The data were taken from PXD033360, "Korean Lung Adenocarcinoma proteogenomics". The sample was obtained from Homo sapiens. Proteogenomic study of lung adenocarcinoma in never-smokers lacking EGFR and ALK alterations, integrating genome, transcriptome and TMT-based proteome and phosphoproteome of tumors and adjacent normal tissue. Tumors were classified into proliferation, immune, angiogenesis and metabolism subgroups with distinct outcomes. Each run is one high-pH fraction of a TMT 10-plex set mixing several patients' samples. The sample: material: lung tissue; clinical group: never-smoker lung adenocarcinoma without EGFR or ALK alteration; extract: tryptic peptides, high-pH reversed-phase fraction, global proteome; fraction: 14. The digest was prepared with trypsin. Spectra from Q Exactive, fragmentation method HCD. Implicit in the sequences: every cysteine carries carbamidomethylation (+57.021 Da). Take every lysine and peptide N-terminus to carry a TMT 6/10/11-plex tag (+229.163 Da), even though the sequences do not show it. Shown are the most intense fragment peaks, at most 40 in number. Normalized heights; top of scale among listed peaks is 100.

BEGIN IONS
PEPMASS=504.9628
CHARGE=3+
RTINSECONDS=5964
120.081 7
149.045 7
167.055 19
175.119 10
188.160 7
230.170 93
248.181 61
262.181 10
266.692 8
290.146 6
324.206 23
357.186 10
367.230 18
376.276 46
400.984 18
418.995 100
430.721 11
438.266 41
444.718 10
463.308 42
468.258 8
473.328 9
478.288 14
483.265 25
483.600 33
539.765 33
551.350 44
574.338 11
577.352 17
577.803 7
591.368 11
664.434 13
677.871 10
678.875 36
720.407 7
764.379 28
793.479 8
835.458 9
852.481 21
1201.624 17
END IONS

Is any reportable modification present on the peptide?
No, there is none to report.

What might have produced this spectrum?
- HALLEEQSK, probability 99%

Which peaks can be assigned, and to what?
| m/z | ion |
|---|---|
| 376.276 | y1 |
| 463.308 | y2 |
| 591.368 | y3 |
| 720.407 | y4 |
| 367.230 | b1 |
| 438.266 | b2 |
| 551.350 | b3 |
| 664.434 | b4 |
| 793.479 | b5 |
| 574.338 | y3-NH3 |
| 230.170 | tag ion |

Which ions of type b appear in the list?
b1, b2, b3, b4 and b5.